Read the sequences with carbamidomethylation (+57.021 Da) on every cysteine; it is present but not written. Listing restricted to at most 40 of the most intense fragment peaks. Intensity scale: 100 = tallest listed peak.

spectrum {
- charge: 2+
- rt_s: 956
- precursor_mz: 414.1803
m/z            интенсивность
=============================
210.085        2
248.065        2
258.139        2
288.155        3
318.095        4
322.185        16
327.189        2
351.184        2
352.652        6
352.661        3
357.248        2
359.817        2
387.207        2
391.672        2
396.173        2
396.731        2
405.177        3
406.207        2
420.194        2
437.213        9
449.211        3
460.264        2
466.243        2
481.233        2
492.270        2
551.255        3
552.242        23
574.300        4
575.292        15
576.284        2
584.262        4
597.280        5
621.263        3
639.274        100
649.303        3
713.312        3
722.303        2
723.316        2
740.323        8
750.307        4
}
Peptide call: STSDDFR
Confidence: 0.99
Could also be: none
PTMs: none; Mass error: +0.4 ppm; Matched intensity: 65%; Backbone bonds with an ion: 5 of 6; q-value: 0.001; Protein: Transcription regulator TrmB N-terminal domain-containing protein (NEF87_001274, A0ABY6HQY6); Protein positions: 711-717; Organism: Candidatus Lokiarchaeum
Ion assignments: 639.274 (y5), 552.242 (y4), 322.185 (y2), 437.213 (y3), 740.323 (y6), 318.095 (internal SDD), 405.177 (precursor-H2O++), 621.263 (y5-H2O), 420.194 (y3-NH3), 722.303 (y6-H2O)

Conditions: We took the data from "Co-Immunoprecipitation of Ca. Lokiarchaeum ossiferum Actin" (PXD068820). The material is from Candidatus Lokiarchaeum ossiferum. Recorded for this sample: material: formaldehyde-crosslinked cell lysate; treatment: IgG beads (control); extract: immunoprecipitation, on-bead digest. Proteins were subjected to digestion with trypsin. Tandem mass spectra were obtained on timsTOF HT.